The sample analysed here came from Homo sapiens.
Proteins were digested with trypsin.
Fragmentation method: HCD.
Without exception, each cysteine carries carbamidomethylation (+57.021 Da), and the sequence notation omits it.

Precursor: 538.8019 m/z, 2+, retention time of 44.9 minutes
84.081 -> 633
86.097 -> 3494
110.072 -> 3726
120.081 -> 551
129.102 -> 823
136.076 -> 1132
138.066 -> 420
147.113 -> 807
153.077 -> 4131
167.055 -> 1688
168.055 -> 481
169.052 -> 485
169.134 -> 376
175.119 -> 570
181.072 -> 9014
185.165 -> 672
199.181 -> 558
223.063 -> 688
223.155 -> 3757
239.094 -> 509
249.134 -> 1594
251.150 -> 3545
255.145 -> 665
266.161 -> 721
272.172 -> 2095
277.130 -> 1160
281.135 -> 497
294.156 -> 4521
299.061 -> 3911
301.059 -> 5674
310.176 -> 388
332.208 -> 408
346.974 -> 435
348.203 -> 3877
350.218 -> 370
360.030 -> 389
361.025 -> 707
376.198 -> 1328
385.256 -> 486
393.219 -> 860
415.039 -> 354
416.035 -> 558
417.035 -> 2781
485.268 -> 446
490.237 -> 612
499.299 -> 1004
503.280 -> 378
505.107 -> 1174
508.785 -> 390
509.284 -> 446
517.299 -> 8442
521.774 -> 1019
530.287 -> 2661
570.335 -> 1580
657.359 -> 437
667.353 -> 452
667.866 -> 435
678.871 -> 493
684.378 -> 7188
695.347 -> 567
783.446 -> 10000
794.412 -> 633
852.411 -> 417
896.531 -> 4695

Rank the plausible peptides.
- [+43.0058]-HIVNANLPR, 99%

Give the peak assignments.
783.446 = y7, 181.072 = b1, 684.378 = y6, 896.531 = y8, 294.156 = b2, 153.077 = a1, 110.072 = imm(H), 86.097 = imm(L/I), 530.287 = prec-NH3²⁺, 272.172 = y2, 570.335 = y5, 499.299 = y4, 266.161 = a2, 255.145 = y2-NH3, 490.237 = b4-NH3, 175.119 = y1, 385.256 = y3, 667.353 = y6-NH3

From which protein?
Zinc finger protein 644 (ZNF644, Q9H582), residues 1287 to 1295.